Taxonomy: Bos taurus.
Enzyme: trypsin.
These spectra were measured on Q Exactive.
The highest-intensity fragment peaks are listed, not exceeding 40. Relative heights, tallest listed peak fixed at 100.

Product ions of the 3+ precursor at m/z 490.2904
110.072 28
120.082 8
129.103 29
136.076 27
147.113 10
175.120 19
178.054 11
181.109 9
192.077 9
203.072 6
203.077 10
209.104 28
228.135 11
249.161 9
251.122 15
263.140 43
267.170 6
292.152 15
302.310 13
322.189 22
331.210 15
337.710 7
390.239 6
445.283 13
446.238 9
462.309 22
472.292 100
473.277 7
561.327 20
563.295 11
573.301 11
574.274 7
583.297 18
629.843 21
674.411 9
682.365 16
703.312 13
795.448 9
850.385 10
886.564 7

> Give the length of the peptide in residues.
The peptide is 13 residues long.

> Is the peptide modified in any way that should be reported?
None.

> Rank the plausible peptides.
GLRPHLLVHDGVR (prob. 0.99)

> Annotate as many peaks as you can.
imm(H) (110.07); y(1) (175.12); y(5)(2+) (292.15); y(3) (331.21); b(6)(2+) (337.71); y(4) (446.24); b(5) (561.33); y(5) (583.30); b(6) (674.41); y(6) (682.37); y(7) (795.45); b(8) (886.56)

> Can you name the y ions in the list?
y1, y3, y4, y5, y6 and y7.

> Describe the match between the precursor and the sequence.
Compared with the calculated m/z (490.2880), the error amounts to +4.8 ppm.

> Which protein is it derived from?
Phospholysine phosphohistidine inorganic pyrophosphate phosphatase (LHPP, Q0VD18), residues 95 to 107.